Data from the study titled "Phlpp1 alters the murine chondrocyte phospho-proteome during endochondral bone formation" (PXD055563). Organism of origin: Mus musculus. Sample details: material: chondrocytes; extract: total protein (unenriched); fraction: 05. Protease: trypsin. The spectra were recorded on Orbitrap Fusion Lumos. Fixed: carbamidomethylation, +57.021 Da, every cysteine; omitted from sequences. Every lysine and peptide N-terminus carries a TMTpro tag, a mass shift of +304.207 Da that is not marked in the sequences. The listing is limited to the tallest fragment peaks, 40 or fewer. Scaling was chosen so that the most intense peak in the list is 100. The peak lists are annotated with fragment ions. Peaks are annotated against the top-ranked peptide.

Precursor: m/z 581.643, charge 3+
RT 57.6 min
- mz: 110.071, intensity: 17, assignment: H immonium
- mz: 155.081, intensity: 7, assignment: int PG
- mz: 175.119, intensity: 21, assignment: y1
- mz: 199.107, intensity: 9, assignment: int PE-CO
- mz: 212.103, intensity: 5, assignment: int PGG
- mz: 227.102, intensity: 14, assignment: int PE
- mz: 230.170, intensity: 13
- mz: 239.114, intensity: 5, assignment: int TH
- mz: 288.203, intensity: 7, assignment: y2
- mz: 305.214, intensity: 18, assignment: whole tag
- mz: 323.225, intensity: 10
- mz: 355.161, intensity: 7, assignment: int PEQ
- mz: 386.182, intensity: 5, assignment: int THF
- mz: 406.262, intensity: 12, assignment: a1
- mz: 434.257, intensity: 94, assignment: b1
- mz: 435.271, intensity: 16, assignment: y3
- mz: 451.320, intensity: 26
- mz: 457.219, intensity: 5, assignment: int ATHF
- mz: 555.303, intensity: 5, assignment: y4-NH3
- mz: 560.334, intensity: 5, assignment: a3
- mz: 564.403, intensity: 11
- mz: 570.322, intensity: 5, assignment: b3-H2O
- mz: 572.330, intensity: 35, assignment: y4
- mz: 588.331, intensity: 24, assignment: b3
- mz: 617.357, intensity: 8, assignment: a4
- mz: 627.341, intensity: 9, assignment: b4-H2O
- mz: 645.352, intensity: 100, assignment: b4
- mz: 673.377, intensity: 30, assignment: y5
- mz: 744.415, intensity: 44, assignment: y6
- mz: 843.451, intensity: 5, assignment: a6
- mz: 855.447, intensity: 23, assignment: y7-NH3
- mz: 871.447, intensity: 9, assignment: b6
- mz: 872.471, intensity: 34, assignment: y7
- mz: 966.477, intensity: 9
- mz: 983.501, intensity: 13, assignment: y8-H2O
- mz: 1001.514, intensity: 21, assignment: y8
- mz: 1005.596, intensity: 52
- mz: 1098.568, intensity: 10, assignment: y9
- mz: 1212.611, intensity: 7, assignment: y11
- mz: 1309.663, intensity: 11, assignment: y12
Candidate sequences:
  EPGGPEQATHFIR (99%)
Mods: only the fixed ones
Molecular formula: C71[13C]7H120N20[15N]2O23
Monoisotopic mass: 1741.9072 Da
Protein's organism: Mus musculus
Order taken from the database: none